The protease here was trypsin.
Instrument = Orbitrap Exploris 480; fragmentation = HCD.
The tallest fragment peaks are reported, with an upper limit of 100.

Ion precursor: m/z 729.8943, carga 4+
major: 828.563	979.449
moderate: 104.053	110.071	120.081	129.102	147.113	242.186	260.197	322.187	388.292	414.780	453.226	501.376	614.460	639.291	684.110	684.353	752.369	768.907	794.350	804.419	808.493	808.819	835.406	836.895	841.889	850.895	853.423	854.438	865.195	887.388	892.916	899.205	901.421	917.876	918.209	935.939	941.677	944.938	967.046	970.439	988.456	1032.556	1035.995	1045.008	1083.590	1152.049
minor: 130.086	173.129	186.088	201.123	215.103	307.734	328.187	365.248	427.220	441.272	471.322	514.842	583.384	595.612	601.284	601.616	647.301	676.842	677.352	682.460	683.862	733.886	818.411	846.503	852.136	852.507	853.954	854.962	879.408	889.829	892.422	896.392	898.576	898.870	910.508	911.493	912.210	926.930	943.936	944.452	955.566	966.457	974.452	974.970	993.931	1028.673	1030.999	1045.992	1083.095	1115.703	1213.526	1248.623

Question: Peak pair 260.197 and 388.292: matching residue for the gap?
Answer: The gap is 128.095, which matches lysine (K), residue mass 128.095.

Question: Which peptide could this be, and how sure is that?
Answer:
  IAHMGELTMNDMRSITSSIVDILKLK - 0.90

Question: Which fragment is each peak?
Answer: 828.563 -> y7, 979.449 -> b18-H2O++, 129.102 -> y1-H2O, 322.187 -> b3, 988.456 -> b18++, 614.460 -> y5, 501.376 -> y4, 414.780 -> y7++, 901.421 -> b16++, 1035.995 -> b19-H2O++, 935.939 -> b17-H2O++, 853.423 -> b8, 752.369 -> b7, 850.895 -> b15++, 388.292 -> y3, 1083.590 -> y19++ iso1, 967.046 -> y17++, 639.291 -> b6, 684.110 -> y24++++ iso1, 110.071 -> H immonium, 794.350 -> b14++, 944.938 -> b17++, 453.226 -> b4, 1032.556 -> y18++, 104.053 -> M immonium, 242.186 -> y2-H2O, 1152.049 -> b21++, 147.113 -> y1, 260.197 -> y2, 892.916 -> b16-NH3++, 841.889 -> b15-H2O++, 1045.008 -> b19++, 835.406 -> b8-H2O, 427.220 -> b8++, 328.187 -> int IVD, 683.862 -> y24++++, 1213.526 -> b11, 852.507 -> y15++, 1083.095 -> y19++, 201.123 -> int SI, 601.616 -> b16+++ iso1, 966.457 -> b9-H2O, 441.272 -> int IVDI, 471.322 -> y8++, 892.422 -> b16-H2O++, 1115.703 -> y10, 173.129 -> int SI-CO, 1028.673 -> y9, 365.248 -> y6++, 601.284 -> b16+++, 307.734 -> y5++, 215.103 -> int VD, 514.842 -> y9++, 130.086 -> y1-NH3